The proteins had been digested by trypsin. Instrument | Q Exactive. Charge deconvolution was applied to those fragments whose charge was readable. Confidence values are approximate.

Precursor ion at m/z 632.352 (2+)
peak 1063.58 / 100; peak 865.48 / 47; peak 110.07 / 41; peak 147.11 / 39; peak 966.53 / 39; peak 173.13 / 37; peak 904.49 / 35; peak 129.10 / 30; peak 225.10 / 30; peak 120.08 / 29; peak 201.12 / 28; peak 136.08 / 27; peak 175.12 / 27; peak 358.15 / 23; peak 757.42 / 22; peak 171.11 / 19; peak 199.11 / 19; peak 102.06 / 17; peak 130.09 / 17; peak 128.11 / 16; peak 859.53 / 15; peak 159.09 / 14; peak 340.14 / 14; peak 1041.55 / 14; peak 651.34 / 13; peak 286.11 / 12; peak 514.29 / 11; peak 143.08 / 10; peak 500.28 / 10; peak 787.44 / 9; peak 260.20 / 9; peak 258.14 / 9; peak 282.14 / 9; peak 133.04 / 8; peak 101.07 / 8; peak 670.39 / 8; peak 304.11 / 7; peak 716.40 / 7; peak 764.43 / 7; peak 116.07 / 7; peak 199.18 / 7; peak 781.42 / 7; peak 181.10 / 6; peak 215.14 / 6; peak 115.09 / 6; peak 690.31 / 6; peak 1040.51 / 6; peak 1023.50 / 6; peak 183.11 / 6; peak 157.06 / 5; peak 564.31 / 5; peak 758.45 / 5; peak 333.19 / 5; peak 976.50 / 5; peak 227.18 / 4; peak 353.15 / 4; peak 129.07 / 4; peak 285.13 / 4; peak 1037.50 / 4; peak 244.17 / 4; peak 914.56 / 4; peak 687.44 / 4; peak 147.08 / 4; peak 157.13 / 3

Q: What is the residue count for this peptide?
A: Residue count: 11.

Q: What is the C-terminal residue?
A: Lysine (K).

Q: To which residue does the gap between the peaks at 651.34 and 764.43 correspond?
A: The residue mass of leucine or isoleucine (L/I) is 113.08, which matches the gap of 113.09.

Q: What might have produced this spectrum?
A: VTPTTLNNYLK (confidence 0.99)

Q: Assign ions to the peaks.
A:
y1-H2O	129.10
y1-NH3	130.09
imm Y	136.08
y1	147.11
a2	173.13
b2-H2O	183.11
b2	201.12
y2	260.20
y5	651.34
y6	764.43
y7	865.48
y8	966.53
y9	1063.58

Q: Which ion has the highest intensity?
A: m/z 1063.58 is assigned as y9, that is, the last 9 residues (PTTLNNYLK), charge 1+.

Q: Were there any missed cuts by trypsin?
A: No.

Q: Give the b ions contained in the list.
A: b2.